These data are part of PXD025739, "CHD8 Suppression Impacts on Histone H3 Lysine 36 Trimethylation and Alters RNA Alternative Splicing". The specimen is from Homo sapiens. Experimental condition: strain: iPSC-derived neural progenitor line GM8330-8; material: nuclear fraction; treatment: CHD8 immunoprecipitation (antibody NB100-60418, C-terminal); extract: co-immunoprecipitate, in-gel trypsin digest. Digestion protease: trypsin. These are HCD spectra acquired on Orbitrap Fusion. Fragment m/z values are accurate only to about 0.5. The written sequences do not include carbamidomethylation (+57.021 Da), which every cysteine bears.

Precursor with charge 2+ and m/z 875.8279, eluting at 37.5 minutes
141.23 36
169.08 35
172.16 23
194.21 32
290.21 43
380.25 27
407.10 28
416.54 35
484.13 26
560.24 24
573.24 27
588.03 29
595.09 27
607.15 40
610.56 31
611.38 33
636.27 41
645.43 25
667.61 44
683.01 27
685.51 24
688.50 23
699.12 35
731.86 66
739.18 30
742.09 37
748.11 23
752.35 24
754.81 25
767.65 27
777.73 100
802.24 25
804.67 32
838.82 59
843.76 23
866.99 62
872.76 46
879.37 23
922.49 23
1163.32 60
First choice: unidentified
Measured neutral mass: 1749.641 Da